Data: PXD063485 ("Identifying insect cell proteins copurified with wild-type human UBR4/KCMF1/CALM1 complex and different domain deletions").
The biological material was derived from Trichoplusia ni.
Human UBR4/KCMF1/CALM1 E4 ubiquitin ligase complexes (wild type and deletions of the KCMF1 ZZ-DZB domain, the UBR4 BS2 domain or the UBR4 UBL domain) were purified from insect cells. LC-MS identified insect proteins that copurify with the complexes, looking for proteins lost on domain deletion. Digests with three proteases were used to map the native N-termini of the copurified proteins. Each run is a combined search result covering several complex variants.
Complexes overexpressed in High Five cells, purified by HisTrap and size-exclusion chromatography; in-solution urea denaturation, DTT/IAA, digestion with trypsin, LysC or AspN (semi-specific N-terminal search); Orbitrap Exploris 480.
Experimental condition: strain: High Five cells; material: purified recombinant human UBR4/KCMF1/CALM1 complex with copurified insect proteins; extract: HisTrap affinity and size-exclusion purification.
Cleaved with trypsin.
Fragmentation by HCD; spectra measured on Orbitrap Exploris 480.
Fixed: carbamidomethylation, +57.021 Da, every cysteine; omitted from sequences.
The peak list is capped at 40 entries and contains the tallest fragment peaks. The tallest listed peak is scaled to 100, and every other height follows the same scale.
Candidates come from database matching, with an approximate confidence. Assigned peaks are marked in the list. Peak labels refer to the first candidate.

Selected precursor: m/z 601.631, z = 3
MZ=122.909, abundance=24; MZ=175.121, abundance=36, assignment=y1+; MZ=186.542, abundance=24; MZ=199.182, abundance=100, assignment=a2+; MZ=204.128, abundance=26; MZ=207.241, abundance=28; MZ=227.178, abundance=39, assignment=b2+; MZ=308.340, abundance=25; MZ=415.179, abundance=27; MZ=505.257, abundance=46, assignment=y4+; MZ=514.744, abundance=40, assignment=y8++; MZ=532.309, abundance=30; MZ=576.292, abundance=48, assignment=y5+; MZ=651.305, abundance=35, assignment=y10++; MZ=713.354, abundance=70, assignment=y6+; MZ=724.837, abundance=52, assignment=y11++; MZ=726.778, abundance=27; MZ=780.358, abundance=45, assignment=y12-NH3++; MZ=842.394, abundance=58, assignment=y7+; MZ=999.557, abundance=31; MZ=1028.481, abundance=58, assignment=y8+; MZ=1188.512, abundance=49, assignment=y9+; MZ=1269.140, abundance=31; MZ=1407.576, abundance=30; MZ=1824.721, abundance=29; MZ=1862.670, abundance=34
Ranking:
1. LLQFLCWEHAGWSR - near certain
PTMs: only the fixed ones | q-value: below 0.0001 | Taxon: Trichoplusia ni